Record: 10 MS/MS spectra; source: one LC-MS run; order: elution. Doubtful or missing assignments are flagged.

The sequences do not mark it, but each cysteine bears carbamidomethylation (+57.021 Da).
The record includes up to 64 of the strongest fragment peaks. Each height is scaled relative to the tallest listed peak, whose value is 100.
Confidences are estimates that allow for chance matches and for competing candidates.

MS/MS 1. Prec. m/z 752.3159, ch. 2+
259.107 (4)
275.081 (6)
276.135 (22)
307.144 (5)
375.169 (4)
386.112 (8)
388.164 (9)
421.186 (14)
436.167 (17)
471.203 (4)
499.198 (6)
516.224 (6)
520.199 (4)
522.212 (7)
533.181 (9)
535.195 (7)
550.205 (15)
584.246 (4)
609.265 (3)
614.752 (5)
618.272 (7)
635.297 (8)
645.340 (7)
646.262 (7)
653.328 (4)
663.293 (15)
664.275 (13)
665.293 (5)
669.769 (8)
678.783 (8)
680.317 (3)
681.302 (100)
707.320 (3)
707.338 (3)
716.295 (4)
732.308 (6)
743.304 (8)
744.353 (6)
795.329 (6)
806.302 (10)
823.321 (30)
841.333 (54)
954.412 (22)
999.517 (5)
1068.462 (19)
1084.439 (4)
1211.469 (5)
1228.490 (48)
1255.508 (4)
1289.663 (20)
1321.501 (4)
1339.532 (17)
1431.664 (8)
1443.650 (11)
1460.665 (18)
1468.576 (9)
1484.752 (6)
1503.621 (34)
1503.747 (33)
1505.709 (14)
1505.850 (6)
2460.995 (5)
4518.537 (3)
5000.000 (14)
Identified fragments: 307.144 y2 +CK, 421.186 y3 +N, 584.246 y4 +Y, 681.302 y5 +P, 841.333 y6 +C, 954.412 y7 +L, 1068.462 y8 +N, 1228.490 y9 +C, 614.752 y9++, 678.783 y10++ +Q, 276.135 b2 +FQ, 436.167 b3 +C, 550.205 b4 +N, 663.293 b5 +L, 823.321 b6 +C, 664.275 y5-NH3, 1211.469 y9-NH3, 1339.532 y10-NH3, 259.107 b2-NH3, 533.181 b4-NH3, 646.262 b5-NH3, 806.302 b6-NH3, 522.212 a4, 635.297 a5, 795.329 a6, 743.304 parent-H2O++, 1503.621 parent, 275.081 CN internal, 375.169 PYN internal, 388.164 CNL internal, 516.224 QCNL internal, 535.195 CPYN internal
Call: FQCNLCPYNCK, 99%

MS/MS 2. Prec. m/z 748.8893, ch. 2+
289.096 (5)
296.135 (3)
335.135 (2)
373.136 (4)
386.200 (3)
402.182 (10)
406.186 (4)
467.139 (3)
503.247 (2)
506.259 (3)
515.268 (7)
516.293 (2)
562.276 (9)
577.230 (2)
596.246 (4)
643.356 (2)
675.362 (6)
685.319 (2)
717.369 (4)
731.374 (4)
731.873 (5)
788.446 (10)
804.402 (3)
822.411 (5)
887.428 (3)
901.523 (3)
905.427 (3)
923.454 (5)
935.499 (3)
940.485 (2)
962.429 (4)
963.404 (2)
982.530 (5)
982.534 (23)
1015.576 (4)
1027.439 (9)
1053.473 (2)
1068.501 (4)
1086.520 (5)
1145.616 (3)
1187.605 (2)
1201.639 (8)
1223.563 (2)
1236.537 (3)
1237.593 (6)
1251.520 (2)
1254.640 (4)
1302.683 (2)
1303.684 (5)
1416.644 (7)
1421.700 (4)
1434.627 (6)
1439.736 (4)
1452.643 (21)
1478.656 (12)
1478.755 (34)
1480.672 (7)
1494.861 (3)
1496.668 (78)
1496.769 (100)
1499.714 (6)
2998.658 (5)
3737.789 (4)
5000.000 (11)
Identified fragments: 406.186 y3 +ACR, 562.276 y5 +GV, 675.362 y6 +L, 788.446 y7 +L, 901.523 y8 +L, 1015.576 y9 +N, 1201.639 y11 +GE, 1302.683 y12 +T, 1439.736 y13 +H, 296.135 b3 +GHT, 596.246 b6 +GEN, 822.411 b8 +LL, 935.499 b9 +L, 804.402 b8-H2O, 1145.616 b12-NH3, 1496.769 parent
Call: GHTGENLLLGVACR, 45%; else GHTGENLILGVACR, 45%
I/L variants: identical fragment masses.

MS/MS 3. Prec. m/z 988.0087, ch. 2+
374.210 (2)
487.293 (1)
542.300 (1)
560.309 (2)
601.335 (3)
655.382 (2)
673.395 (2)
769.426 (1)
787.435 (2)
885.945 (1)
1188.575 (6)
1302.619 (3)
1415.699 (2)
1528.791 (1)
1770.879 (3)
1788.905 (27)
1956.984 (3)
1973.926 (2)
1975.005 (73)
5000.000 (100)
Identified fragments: 1188.575 y10, 1302.619 y11 +N, 1415.699 y12 +L, 1528.791 y13 +L, 1788.905 y15 +PY, 560.309 b5, 673.395 b6 +L, 787.435 b7 +N, 1770.879 y15-H2O, 885.945 y15-H2O++, 542.300 b5-H2O, 655.382 b6-H2O, 769.426 b7-H2O, 1975.005 parent, 374.210 PYL internal, 487.293 PYLL internal, 601.335 PYLLN internal
Call: SVPYLLNPDNDEKIETK, 90%

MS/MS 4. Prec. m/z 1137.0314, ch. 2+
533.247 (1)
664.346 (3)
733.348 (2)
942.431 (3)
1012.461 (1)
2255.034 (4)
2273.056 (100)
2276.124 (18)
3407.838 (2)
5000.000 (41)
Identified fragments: 664.346 b6, 942.431 b8 +YD, 533.247 b5-H2O, 2273.056 parent
Call: HLANDIYDASLYYGTEHYK, 60%

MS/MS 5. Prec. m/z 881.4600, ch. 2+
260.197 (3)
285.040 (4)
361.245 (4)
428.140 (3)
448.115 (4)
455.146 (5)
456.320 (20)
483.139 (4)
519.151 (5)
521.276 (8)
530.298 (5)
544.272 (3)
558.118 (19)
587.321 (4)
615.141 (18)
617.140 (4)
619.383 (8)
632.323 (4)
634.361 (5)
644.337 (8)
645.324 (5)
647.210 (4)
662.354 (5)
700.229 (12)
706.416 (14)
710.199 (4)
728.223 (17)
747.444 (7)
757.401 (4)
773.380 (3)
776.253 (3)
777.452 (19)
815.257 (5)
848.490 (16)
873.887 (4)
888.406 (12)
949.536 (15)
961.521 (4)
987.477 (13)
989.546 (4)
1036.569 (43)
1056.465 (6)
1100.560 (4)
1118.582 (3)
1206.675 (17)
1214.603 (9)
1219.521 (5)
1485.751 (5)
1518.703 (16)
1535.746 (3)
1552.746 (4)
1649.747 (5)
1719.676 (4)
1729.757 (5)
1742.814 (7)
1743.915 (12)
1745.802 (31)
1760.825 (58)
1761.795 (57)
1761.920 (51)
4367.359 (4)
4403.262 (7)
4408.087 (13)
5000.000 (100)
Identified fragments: 587.321 y6, 644.337 y7 +G, 773.380 y8 +E, 888.406 y9 +D, 987.477 y10 +V, 1100.560 y11 +I, 1214.603 y12 +N, 1485.751 y15 +ASI, 662.354 b6, 1118.582 b10, 530.298 b5-H2O, 645.324 b6-NH3, 634.361 a6
Call: YLASINIVDEGPNGTAK, 90%

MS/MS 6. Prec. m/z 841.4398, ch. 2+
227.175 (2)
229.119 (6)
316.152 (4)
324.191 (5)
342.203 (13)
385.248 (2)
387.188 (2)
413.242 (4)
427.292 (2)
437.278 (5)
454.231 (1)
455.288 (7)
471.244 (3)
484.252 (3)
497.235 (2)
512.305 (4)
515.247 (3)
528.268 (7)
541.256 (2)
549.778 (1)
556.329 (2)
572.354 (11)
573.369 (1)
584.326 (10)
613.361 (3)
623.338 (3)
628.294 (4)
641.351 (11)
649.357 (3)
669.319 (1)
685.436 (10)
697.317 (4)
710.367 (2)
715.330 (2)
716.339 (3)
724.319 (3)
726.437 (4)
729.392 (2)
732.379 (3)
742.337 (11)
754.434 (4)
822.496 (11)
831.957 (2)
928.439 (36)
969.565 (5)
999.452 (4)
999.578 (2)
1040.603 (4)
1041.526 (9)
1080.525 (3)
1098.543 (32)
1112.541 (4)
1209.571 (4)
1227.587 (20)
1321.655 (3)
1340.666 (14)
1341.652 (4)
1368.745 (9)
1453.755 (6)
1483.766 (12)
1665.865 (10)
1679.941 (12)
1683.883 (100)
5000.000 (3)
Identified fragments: 541.256 y5, 628.294 y6 +S, 742.337 y7 +N, 928.439 y9 +SV, 1041.526 y10 +I, 1098.543 y11 +G, 549.778 y11++, 1227.587 y12 +E, 1340.666 y13 +L, 1453.755 y14 +I, 229.119 b2 +EV, 342.203 b3 +I, 455.288 b4 +L, 584.326 b5 +E, 641.351 b6 +G, 754.434 b7 +I, 724.319 y7-H2O, 1080.525 y11-H2O, 1209.571 y12-H2O, 324.191 b3-H2O, 437.278 b4-H2O, 623.338 b6-H2O, 427.292 a4, 613.361 a6, 726.437 a7, 227.175 IL internal, 387.188 EGIS internal, 413.242 ILEG internal
Call: EVILEGISVNSGYSSK, 99%

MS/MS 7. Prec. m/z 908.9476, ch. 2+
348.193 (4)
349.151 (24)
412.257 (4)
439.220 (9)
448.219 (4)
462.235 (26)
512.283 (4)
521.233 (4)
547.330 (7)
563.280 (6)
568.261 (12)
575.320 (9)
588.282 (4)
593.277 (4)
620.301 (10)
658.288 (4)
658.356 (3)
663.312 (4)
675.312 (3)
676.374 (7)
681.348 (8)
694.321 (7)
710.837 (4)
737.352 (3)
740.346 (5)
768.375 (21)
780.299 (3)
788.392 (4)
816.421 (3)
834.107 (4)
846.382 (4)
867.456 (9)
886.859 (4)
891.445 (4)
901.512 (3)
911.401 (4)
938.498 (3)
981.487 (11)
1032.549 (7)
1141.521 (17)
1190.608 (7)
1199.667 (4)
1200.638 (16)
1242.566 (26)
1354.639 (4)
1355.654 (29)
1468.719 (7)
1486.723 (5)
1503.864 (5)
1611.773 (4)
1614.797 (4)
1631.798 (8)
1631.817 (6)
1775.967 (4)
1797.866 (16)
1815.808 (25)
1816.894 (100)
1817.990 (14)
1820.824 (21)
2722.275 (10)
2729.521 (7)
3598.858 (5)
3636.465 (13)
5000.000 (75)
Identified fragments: 439.220 y3 +YEK, 568.261 y4 +E, 681.348 y5 +L, 768.375 y6 +S, 867.456 y7 +V, 981.487 y8 +N, 1141.521 y9 +C, 1242.566 y10 +T, 1355.654 y11 +L, 1468.719 y12 +I, 1631.798 y13 +Y, 349.151 b3 +NAY, 462.235 b4 +I, 575.320 b5 +L, 676.374 b6 +T, 1614.797 y13-NH3, 658.356 b6-H2O, 348.193 AYI internal
Call: NAYILTCNVSLEYEK, 99%

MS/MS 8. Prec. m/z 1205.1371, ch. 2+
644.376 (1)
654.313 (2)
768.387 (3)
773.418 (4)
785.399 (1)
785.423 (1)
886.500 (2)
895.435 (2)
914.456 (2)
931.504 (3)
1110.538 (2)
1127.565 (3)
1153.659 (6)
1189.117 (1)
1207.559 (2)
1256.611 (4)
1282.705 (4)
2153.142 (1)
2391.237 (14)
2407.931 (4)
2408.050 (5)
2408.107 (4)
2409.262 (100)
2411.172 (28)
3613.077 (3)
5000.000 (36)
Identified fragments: 644.376 y6, 773.418 y7 +E, 886.500 y8 +I, 1153.659 y11 +PAV, 1282.705 y12 +E, 2153.142 y20, 785.423 b7, 914.456 b8 +E, 1127.565 b10 +NV, 1256.611 b11 +E, 654.313 b6-H2O, 768.387 b7-NH3, 1110.538 b10-NH3, 2409.262 parent
Call: QQVTSQLENVEPAVIEAQQAVK, 90%

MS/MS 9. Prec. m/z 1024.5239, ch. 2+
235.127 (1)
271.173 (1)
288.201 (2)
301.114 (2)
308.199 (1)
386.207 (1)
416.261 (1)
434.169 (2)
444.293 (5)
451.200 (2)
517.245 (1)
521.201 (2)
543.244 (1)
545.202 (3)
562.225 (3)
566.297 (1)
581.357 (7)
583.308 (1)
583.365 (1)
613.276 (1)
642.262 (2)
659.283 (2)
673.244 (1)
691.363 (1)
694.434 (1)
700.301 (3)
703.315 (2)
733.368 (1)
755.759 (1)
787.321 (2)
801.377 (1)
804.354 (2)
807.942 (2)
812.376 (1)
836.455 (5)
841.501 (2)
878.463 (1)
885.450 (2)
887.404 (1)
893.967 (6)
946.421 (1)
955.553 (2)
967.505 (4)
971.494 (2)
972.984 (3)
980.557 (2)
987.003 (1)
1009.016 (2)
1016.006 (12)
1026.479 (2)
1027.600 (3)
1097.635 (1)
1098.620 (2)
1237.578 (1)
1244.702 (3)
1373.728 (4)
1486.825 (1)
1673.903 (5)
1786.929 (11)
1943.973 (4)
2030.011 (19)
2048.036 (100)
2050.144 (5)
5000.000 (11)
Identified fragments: 288.201 y2 +LR, 444.293 y4 +GV, 581.357 y5 +H, 694.434 y6 +I, 841.501 y7 +F, 955.553 y8 +N, 1097.635 y10 +AA, 1244.702 y11 +F, 804.354 b7, 271.173 y2-NH3, 545.202 b5-H2O, 787.321 b7-NH3, 1016.006 parent-NH3++, 2048.036 parent
Call: DFDGQIQFAANFIHGVLR, 90%

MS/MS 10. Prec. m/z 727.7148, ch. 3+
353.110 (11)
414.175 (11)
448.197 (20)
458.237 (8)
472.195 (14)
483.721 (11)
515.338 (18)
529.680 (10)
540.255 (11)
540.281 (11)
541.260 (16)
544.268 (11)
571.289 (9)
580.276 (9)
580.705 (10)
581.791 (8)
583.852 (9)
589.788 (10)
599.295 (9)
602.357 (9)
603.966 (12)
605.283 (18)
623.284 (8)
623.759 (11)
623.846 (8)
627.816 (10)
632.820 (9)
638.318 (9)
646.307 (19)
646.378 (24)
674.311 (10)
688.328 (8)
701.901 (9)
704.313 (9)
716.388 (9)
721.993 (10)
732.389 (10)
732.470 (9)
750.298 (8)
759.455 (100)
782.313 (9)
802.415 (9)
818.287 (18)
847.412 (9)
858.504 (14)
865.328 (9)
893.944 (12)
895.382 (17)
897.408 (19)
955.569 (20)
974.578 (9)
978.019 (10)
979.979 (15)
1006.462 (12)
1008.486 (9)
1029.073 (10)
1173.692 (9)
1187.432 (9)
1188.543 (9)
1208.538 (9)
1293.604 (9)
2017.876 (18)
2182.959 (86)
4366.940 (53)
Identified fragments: 515.338 y4, 646.378 y5 +M, 759.455 y6 +L, 895.382 b9, 448.197 b9++, 1008.486 b10 +I, 540.255 b11++ +A, 1208.538 b12 +E, 955.569 y8-H2O, 646.307 b13-H2O++
Call: IATGHNADDIAETILMNILR, 90%

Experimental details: Source species: Adineta vaga. The sample: material: whole animal soluble protein extract. The peptides come from proteins digested with trypsin. Note that the instrument was timsTOF Pro.